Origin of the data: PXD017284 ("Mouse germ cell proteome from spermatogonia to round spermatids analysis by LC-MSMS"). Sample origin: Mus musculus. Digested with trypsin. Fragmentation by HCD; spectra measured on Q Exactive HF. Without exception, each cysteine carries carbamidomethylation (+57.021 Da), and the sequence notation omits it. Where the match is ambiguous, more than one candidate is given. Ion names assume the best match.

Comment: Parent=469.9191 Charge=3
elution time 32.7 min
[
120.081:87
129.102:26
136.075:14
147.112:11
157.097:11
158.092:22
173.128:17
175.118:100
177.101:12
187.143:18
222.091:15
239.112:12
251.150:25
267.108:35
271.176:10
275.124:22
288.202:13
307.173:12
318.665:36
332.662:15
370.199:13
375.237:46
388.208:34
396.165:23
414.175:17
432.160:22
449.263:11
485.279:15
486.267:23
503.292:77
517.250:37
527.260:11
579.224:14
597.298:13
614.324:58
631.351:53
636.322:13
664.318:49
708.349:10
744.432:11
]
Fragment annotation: 175.118 -> y1, 288.202 -> y2, 375.237 -> y3, 503.292 -> y4, 631.351 -> y5, 744.432 -> y6, 251.150 -> b2, 388.208 -> b3, 517.250 -> b4, 664.318 -> b5, 332.662 -> b5^2, 158.092 -> y1-NH3, 271.176 -> y2-NH3, 485.279 -> y4-H2O, 486.267 -> y4-NH3, 614.324 -> y5-NH3, 307.173 -> y5-H2O^2, 370.199 -> b3-H2O, 636.322 -> a5, 239.112 -> int(HE-CO), 267.108 -> int(HE), 275.124 -> int(HH), 396.165 -> int(HEF-H2O), 414.175 -> int(HEF), 527.260 -> int(HEFL), 120.081 -> imm F
Peptide: LHHEFLQQSLR (prob. 99%)
PTMs: none
Molecular formula: C63H98N20O17
Calculated mass: 1406.7419 Da
Bond coverage: 9 of 10
Source protein: Mediator of RNA polymerase II transcription subunit 23 (Med23, Q80YQ2)
Species: Mus musculus
Measured neutral mass: 1406.735 Da
Order not shown by the fragments: L1-H2